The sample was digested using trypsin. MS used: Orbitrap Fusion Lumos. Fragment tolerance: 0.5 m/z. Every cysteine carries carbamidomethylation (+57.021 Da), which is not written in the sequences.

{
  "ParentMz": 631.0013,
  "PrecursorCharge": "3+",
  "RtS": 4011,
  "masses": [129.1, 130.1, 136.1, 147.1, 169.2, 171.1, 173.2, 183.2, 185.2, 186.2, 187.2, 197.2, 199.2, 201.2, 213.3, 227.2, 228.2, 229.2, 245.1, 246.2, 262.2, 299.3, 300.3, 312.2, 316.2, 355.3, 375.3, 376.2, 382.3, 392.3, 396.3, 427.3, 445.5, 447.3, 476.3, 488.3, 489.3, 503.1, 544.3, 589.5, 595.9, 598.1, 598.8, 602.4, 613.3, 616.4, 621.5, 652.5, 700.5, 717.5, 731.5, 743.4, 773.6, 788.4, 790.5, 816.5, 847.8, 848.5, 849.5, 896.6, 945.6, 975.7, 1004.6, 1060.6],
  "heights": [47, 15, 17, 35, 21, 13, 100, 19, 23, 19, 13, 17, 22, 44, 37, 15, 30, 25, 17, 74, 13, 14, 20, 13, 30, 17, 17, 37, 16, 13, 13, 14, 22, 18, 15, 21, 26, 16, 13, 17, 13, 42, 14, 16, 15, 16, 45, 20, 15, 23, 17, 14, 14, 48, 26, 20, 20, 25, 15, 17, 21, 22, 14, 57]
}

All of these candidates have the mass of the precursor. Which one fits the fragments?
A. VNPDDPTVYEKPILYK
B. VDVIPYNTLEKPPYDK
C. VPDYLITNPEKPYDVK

Result: C, VPDYLITNPEKPYDVK.

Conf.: almost certain, 99%
Marked peaks:
129.1,y1-18
136.1,Imm-Y
147.1,y1
169.2,a2
197.2,b2
228.2,y2-18
246.2,y2
312.2,b3
375.3,y6^2+
488.3,y8^2+
595.9,y10^2+
598.1,y15^3+
621.5,y5
652.5,y11^2+
731.5,y6-18
790.5,y13^2+
896.6,y15^2+
975.7,y8